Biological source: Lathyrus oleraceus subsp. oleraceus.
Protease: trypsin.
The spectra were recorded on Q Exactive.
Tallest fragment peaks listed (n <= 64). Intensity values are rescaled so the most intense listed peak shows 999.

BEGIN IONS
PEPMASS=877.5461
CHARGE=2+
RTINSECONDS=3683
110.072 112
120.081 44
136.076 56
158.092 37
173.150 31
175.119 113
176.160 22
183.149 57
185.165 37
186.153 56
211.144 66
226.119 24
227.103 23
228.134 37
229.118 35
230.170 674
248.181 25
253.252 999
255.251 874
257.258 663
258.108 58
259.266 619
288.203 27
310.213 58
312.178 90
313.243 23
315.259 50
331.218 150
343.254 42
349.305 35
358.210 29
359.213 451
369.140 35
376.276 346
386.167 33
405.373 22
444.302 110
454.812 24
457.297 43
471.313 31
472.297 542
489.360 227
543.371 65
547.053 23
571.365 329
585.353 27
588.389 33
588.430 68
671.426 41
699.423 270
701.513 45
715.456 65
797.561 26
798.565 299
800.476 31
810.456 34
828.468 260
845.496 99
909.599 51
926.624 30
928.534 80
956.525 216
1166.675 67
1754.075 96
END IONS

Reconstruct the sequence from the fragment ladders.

In neutral form, the 2+ precursor at m/z 877.5461 has a mass of 1753.078 Da.

y ladder as read from the C-terminus, with water plus a proton (19.018) as the base:
y1 376.276: +357.258 = K(+229.16)
y2 489.360: +113.084 = L/I
y3 588.430: +99.070 = V
y4 701.513: +113.083 = L/I
y5 798.565: +97.052 = P
y6 926.624: +128.059 = Q
Taking the last y ion from MH+ leaves 827.46 = a stretch that the mass alone does not identify

b ladder as read from the N-terminus, with a proton (1.007) as the base:
b1 359.213: +358.206 = E with the terminal +229.16
b2 472.297: +113.084 = L/I
b3 571.365: +99.068 = V
b4 699.423: +128.058 = Q
b5 828.468: +129.045 = E
b6 956.525: +128.057 = Q

Matched peptide: (tmt)-ELVQEQPLVLK(tmt). Calculated mass: 1753.076 Da. The ladders do not distinguish L from I.

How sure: confident
Marked peaks: 230.170 [tag ion], 472.297 [b2], 359.213 [b1], 376.276 [y1], 571.365 [b3], 798.565 [y5], 699.423 [b4], 828.468 [b5], 489.360 [y2], 956.525 [b6], 331.218 [a1], 444.302 [a2], 1754.075 [precursor], 928.534 [a6], 588.430 [y3], 543.371 [a3], 310.213 [int PLV], 909.599 [y6-NH3], 701.513 [y4], 671.426 [a4], 810.456 [b5-H2O], 386.167 [int QEQ], 800.476 [a5], 926.624 [y6]